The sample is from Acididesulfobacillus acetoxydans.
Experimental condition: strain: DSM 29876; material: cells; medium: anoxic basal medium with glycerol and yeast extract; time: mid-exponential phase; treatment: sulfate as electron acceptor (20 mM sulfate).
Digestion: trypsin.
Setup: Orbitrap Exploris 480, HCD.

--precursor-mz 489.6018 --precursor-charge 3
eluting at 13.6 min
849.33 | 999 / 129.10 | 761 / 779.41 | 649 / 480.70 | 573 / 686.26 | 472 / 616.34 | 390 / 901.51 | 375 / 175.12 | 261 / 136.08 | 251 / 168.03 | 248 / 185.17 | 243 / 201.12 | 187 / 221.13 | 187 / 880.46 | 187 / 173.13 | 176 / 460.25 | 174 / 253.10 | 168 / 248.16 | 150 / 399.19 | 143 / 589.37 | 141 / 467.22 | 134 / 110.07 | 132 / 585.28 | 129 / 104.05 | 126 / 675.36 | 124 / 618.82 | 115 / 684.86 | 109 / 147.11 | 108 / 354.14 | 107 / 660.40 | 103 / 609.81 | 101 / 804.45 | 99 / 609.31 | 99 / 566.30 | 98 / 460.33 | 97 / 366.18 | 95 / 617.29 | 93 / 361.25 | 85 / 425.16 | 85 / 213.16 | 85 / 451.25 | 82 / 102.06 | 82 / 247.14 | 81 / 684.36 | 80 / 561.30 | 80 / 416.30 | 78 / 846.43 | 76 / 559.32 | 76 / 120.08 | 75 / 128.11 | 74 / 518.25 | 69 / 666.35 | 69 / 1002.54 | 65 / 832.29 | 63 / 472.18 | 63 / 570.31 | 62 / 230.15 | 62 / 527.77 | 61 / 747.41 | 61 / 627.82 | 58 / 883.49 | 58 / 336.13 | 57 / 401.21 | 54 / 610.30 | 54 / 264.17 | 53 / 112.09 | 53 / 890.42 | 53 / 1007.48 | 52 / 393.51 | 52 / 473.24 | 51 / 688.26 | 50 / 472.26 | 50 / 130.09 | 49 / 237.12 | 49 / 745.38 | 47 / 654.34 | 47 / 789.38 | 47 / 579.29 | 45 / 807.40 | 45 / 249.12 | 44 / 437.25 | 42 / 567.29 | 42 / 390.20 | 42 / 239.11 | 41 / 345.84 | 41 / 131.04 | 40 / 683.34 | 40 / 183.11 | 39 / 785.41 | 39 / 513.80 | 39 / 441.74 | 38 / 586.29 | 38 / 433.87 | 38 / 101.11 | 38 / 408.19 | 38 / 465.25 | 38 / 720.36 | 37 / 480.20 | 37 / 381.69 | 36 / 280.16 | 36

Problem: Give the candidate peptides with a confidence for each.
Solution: VLDHTPGSAEVLTK, probability 0.99

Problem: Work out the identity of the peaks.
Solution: 101.11 (immonium K) | 102.06 (immonium E) | 110.07 (immonium H) | 129.10 (y1-H2O) | 130.09 (y1-NH3) | 147.11 (y1) | 185.17 (a2) | 213.16 (b2) | 230.15 (y2-H2O) | 248.16 (y2) | 336.13 (DHT-H2O internal) | 354.14 (DHT internal) | 361.25 (y3) | 366.18 (LDH internal) | 437.25 (a4) | 451.25 (y9 2+) | 465.25 (b4) | 467.22 (LDHT internal) | 561.30 (y11-H2O 2+) | 566.30 (b5) | 570.31 (y11 2+) | 589.37 (y5) | 618.82 (y12-H2O 2+) | 627.82 (y12 2+) | 660.40 (y6) | 675.36 (y13-H2O 2+) | 684.36 (y13 2+) | 720.36 (b7) | 747.41 (y7) | 779.41 (a8) | 789.38 (b8-H2O) | 804.45 (y8) | 807.40 (b8) | 883.49 (y9-H2O) | 901.51 (y9) | 1002.54 (y10) | 1007.48 (b10)

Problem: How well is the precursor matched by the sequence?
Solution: The theoretical m/z is 489.5998, which gives an error of +4.0 ppm.

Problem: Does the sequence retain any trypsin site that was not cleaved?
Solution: No missed sites.

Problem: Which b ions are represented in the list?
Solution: b2, b4, b5, b7, b8 and b10.

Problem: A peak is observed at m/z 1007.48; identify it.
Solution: Peak at m/z 1007.48, assigned b10: the first 10 residues (VLDHTPGSAE), charge 1+.